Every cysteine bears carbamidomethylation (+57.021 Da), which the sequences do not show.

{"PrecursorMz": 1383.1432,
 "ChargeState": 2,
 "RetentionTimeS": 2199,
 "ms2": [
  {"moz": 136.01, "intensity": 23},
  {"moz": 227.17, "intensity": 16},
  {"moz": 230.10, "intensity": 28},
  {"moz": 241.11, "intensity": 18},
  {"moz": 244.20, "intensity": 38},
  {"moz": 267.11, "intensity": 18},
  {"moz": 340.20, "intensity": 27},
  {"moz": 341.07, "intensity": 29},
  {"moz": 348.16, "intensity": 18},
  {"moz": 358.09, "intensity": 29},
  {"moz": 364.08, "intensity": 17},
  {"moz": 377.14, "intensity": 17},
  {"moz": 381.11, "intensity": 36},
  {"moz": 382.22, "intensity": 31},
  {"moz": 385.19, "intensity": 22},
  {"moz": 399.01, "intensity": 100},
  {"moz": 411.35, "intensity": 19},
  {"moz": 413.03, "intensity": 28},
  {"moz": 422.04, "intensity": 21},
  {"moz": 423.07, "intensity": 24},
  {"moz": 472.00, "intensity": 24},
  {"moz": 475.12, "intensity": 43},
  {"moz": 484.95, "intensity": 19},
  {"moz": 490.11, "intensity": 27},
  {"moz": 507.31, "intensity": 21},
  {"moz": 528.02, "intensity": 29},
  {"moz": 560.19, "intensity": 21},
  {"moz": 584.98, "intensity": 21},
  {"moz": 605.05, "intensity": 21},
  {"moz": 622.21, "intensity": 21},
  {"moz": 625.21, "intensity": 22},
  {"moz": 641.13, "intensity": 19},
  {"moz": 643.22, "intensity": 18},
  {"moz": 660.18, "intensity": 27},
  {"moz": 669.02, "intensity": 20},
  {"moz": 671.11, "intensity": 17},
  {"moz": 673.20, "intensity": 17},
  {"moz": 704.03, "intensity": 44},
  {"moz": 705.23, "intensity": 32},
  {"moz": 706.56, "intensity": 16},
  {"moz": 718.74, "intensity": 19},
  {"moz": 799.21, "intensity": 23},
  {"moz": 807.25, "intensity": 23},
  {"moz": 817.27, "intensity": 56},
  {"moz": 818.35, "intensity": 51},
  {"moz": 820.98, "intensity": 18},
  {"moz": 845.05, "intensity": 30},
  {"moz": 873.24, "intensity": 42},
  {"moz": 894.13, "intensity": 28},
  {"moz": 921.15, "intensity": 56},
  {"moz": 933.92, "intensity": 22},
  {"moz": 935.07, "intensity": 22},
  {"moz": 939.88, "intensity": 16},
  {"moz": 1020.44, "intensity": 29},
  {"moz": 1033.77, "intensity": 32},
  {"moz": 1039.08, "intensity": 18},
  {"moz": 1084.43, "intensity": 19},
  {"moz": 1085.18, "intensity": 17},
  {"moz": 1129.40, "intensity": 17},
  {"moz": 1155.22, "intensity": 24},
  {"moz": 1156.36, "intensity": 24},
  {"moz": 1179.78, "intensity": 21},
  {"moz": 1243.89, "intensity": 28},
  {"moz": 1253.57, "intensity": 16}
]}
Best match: NFHEDYDYATVLNYFEALTTNPK
Estimated confidence: very strong, 99%
Modified residues: none
Calculated monoisotopic mass: 2764.2657 Da
Precursor mass error: +2.2 ppm
Matched intensity: 32%
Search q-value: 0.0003
Organism: Drosophila melanogaster
Neutral mass: 2764.272 Da
Order not fixed by the main ion series: N1-H3, Y6-D7, T10-Y14, E16-A17, P22-K23
Ions assigned: 244.20 is y2, 358.09 is y3, 560.19 is y5, 673.20 is y6, 873.24 is y8, 1020.44 is y9, 399.01 is b3, 528.02 is b4, 643.22 is b5, 921.15 is b7, 1084.43 is b8, 1155.22 is b9, 341.07 is y3-NH3, 381.11 is b3-H2O, 625.21 is b5-H2O, 136.01 is immonium Y

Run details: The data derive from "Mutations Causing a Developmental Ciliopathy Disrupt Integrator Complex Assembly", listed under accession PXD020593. The study's record names Drosophila melanogaster and Homo sapiens. The proteins underwent trypsin digestion. Instrument | Orbitrap Fusion. MS2 resolution: low (0.5 m/z tolerance).